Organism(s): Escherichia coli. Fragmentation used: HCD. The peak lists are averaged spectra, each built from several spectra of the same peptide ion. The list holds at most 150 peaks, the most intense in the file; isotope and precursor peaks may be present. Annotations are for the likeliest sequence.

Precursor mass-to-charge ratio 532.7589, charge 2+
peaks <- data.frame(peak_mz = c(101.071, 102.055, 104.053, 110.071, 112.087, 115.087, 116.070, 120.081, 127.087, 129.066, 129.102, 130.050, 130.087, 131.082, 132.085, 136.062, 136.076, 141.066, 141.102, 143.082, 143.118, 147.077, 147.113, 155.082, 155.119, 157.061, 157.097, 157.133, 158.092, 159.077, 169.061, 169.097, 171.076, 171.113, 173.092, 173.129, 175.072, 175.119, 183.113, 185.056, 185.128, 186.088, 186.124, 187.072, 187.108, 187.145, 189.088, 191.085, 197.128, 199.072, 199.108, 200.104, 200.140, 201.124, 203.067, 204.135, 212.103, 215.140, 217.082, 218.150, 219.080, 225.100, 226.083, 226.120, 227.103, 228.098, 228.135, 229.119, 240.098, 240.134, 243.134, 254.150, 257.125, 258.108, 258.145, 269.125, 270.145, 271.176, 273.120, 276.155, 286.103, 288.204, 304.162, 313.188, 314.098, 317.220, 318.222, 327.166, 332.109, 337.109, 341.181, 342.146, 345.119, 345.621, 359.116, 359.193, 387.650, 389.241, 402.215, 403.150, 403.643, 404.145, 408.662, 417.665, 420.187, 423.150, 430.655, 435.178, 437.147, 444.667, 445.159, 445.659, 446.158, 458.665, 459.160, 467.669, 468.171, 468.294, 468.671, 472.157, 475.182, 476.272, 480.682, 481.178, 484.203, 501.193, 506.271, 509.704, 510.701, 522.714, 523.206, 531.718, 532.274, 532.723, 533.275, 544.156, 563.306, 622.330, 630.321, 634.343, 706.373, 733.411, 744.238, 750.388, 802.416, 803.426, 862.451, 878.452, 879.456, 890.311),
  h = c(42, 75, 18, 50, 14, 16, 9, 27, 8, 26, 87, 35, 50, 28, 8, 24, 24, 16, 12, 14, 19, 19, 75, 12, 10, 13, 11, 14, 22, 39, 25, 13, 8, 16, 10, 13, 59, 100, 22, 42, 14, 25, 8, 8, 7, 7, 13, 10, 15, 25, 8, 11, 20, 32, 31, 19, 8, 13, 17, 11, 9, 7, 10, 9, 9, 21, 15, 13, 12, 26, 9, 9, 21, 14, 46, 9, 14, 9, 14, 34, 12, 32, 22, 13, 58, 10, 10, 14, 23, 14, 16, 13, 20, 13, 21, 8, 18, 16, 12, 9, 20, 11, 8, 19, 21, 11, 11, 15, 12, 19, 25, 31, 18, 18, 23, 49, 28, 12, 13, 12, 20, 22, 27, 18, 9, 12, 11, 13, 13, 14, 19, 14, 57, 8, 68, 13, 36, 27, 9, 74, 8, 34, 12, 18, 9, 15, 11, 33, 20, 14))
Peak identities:
| m/z | ion |
|---|---|
| 147.113 | y1 |
| 276.155 | y2 |
| 389.241 | y3 |
| 476.272 | y4 |
| 563.306 | y5 |
| 634.343 | y6 |
| 733.411 | y7 |
| 862.451 | y8 |
| 203.067 | b2 |
| 332.109 | b3 |
| 129.102 | y1-18 |
| 130.087 | y1-17 |
| 258.145 | y2-18 |
| 185.056 | b2-18 |
| 314.098 | b3-18 |
| 484.203 | b5-18 |
| 175.072 | a2 |
| 359.193 | int. ASSI |
| 102.055 | immonium E |
What it could be:
1. DSEVASSIEK (confident, 99%)
PTMs: none | Theoretical neutral mass: 1063.5033 Da | Cleavages seen: 8 of 9 | Protein match: PTS system maltose-specific EIICB component (malX, P19642) | Residues: 430-439